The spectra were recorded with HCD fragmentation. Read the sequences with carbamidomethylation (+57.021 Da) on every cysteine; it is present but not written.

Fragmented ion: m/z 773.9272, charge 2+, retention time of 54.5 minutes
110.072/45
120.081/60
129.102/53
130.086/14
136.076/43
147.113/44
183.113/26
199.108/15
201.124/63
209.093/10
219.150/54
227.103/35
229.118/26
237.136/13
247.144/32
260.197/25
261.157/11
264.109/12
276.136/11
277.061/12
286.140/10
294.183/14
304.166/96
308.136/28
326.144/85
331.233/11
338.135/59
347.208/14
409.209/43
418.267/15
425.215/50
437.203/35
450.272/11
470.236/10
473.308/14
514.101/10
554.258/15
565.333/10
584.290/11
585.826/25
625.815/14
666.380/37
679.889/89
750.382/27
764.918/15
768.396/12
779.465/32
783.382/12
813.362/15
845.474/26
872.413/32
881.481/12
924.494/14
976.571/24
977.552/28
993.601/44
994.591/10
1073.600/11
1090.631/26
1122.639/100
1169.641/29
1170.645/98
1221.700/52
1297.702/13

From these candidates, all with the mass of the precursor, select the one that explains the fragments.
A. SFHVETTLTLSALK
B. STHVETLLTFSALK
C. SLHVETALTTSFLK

Candidate B. Matched b and y ion counts: 4 for A, 16 for B and 3 for C.

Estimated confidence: very high
Ion assignments:
ion	m/z
imm. H	110.072
imm. F	120.081
y1-H2O	129.102
y1-NH3	130.086
y1	147.113
int(VE-CO)	201.124
int(VE)	229.118
int(HV)	237.136
y2	260.197
b3-H2O	308.136
b3	326.144
y3	331.233
y4	418.267
b4	425.215
b5	554.258
y5	565.333
y6	666.380
y12++	679.889
b7-H2O	750.382
p-H2O++	764.918
b7	768.396
y7	779.465
b8	881.481
y9-NH3	976.571
y9	993.601
y10	1122.639
y11	1221.700